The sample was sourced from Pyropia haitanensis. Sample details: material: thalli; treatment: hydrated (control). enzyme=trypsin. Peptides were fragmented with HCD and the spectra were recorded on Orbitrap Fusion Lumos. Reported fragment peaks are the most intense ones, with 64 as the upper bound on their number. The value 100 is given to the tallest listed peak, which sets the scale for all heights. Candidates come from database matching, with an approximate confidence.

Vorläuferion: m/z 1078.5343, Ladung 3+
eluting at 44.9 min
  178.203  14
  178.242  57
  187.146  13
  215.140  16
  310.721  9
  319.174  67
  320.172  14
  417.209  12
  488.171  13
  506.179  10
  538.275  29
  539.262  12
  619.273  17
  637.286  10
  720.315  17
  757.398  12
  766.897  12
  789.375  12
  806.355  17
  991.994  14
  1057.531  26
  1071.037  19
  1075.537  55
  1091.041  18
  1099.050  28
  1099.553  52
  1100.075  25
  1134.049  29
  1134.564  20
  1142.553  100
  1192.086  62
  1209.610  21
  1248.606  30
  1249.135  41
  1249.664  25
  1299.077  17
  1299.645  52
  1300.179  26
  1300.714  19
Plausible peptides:
#1 LTSDGYTLVSGGTSNHLQLVDLRPSGMDGSR [90%]
Modified residues: none | Molecular formula: C135H221N41O49S | Theoretical neutral mass: 3232.5783 Da | Bonds covered: 7 of 30 | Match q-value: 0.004 | Precursor neutral mass: 3232.581 Da | Residues whose order the peaks leave open: L1-T2, S3-Y6, T7-V9, G11-D21, L22-R23, P24-D28, G29-R31
Fragment assignments:
  178.203  14 "?"
  178.242  57 "?"
  187.146  13 "a2"
  215.140  16 "b2"
  310.721  9 "?"
  319.174  67 "y3"
  320.172  14 "?"
  417.209  12 "?"
  488.171  13 "?"
  506.179  10 "?"
  538.275  29 "y10 2+"
  539.262  12 "?"
  619.273  17 "b6-H2O"
  637.286  10 "b6"
  720.315  17 "?"
  757.398  12 "?"
  766.897  12 "?"
  789.375  12 "?"
  806.355  17 "y8"
  991.994  14 "?"
  1057.531  26 "y10-H2O"
  1071.037  19 "b21-H2O 2+"
  1075.537  55 "y10"
  1091.041  18 "?"
  1099.050  28 "y21 2+"
  1099.553  52 "y21 2+ 13C"
  1100.075  25 "?"
  1134.049  29 "y22-NH3 2+"
  1134.564  20 "?"
  1142.553  100 "y22 2+"
  1192.086  62 "?"
  1209.610  21 "?"
  1248.606  30 "?"
  1249.135  41 "?"
  1249.664  25 "?"
  1299.077  17 "?"
  1299.645  52 "?"
  1300.179  26 "?"
  1300.714  19 "?"